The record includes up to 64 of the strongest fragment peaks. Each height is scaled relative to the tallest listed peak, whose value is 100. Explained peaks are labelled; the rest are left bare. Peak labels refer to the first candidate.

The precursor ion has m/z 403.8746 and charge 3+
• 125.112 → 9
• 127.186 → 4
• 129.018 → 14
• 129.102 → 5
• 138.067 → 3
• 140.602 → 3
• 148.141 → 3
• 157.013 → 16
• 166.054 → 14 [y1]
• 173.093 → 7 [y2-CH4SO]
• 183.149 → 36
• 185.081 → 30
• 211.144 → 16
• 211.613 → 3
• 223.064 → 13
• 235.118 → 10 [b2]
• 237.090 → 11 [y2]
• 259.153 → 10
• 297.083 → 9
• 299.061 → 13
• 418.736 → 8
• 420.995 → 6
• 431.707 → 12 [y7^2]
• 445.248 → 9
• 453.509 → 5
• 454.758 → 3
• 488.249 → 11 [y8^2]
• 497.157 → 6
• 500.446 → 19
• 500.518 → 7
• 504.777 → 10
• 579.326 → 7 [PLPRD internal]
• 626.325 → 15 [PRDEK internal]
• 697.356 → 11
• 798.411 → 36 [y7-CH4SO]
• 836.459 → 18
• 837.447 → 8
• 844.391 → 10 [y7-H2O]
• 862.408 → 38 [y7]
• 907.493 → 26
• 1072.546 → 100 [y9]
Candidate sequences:
1) HPLPRDEKAM(+15.99), probability 99%
Mods: oxidation on M10; Matched intensity: 46%; Bonds covered: 5 of 9; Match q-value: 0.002; Source protein: Phosphatidylinositol 4-phosphate 3-kinase C2 domain-containing subunit beta (PIK3C2B, O00750); Location: 1475-1484; Protein's organism: Homo sapiens; Precursor neutral mass: 1208.602 Da; Order not shown by the fragments: P4-K8

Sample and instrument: The specimen is from Homo sapiens. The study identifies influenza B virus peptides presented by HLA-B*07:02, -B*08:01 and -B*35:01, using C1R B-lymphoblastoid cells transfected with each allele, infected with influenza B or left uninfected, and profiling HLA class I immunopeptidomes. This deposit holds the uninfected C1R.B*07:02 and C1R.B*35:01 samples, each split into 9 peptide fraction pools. Sample details: strain: C1R.B*35:01; material: B-lymphoblastoid cells; genotype: transfected with HLA-B*35:01; treatment: uninfected; extract: HLA class I peptides immunopurified with W6/32 antibody; fraction: pool 7. No protease was used to prepare these peptides. Spectra from Q Exactive.